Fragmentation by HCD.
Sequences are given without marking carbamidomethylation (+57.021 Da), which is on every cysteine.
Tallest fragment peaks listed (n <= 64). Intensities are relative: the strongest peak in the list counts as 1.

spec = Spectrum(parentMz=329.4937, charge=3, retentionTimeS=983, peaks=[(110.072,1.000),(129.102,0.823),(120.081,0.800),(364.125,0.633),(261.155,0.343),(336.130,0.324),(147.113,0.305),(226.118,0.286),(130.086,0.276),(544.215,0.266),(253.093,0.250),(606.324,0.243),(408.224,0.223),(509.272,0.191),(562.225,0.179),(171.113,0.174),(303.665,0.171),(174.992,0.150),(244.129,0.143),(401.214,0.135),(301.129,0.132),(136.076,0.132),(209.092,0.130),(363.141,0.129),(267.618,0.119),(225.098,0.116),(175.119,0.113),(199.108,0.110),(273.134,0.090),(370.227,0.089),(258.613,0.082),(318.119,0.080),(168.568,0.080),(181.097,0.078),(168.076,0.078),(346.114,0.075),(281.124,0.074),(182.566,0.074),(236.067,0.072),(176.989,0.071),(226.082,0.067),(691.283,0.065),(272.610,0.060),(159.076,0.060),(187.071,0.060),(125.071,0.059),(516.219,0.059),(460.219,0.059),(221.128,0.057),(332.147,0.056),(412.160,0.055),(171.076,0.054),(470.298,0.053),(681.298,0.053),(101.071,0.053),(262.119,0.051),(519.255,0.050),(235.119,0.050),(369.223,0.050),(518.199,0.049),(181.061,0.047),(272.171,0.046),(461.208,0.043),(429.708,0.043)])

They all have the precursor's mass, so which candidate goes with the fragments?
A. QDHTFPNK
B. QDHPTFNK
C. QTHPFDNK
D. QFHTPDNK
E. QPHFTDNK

B, namely QDHPTFNK.

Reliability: secure
Fragment ions:
101.07: a1
110.07: immonium H
120.08: immonium F
129.10: y1-H2O
130.09: y1-NH3
147.11: y1
171.11: int. PT-CO
181.10: int. PT-H2O
182.57: b3-NH3++
199.11: int. PT
225.10: int. DH-CO
226.08: b2-H2O
235.12: int. HP
244.13: y2-NH3
253.09: int. DH
261.16: y2
262.12: int. FN
281.12: b5-H2O++
303.67: y5++
363.14: b3-H2O
364.13: b3-NH3
408.22: y3
429.71: y7++
460.22: int. PTFN
509.27: y4
562.23: b5-NH3
606.32: y5